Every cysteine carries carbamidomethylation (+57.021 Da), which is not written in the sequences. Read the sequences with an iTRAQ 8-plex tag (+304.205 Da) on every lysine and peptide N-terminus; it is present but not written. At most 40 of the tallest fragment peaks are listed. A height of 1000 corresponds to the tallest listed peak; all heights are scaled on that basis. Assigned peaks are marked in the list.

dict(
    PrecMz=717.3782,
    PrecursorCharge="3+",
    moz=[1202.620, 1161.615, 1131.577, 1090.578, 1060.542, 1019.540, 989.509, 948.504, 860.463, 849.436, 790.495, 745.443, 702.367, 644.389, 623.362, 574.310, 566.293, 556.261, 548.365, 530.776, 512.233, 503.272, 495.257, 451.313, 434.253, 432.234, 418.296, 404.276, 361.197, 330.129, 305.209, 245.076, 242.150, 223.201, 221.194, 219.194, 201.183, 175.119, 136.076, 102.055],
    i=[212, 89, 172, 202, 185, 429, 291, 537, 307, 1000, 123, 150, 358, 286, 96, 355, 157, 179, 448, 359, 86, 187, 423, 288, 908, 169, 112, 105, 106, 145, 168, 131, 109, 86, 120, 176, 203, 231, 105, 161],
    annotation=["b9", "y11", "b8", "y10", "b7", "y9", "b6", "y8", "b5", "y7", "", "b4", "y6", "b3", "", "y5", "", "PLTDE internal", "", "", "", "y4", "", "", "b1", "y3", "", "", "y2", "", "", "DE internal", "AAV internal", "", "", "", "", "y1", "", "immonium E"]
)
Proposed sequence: EPLTDEAAAVFQAAAWR (confident)
PTMs: only the fixed ones | Molecular formula: C90[13C]7H148N25[15N]O29 | Precursor error: +0.8 ppm | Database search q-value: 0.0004 | Source protein: Transaldolase (PTTT1_LOCUS9817, A0A8J9SGQ8) | Protein positions: 247-263 | Organism: Phaeodactylum tricornutum | Neutral mass: 2149.113 Da | Order taken from the database: P2-L3

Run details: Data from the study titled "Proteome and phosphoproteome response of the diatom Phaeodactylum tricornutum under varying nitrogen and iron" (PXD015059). Biological source: Phaeodactylum tricornutum. The sample: material: cells. The protease used was trypsin. What were the spectra measured on? LTQ Orbitrap Velos.